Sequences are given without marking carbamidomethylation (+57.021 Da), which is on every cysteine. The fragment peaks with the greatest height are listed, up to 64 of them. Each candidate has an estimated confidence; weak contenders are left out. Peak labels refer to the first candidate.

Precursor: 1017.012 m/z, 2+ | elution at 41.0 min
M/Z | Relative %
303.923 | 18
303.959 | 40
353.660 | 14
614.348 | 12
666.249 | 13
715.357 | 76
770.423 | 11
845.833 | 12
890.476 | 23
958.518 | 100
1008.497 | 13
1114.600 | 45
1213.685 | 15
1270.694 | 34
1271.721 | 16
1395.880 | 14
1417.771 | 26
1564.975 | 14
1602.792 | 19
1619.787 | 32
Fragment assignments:
* 958.52 = y(9)
* 1114.60 = y(11) +GV
* 1213.69 = y(12) +V
* 1270.69 = y(13) +G
* 1417.77 = y(14) +F
* 1008.50 = precursor-17^2
Match: VSGENEFGVGVPAETKEGVK 90%
Modified residues: none; Elemental formula: C88H141N23O32; Theoretical neutral mass: 2032.0113 Da; Intensity explained: 43%; Cleavages seen: 5 of 19; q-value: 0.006; Protein match: Titin (Ttn, A2ASS6); Taxon: Mus musculus; Observed mass: 2032.009 Da

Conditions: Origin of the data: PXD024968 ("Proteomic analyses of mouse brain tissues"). The biological source of the sample is Mus musculus. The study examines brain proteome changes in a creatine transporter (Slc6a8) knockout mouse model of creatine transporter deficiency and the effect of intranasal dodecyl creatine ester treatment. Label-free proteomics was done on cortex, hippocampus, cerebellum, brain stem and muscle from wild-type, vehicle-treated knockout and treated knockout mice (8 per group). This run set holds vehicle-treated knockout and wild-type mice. Digestion protease: trypsin. These are HCD spectra acquired on Q Exactive HF.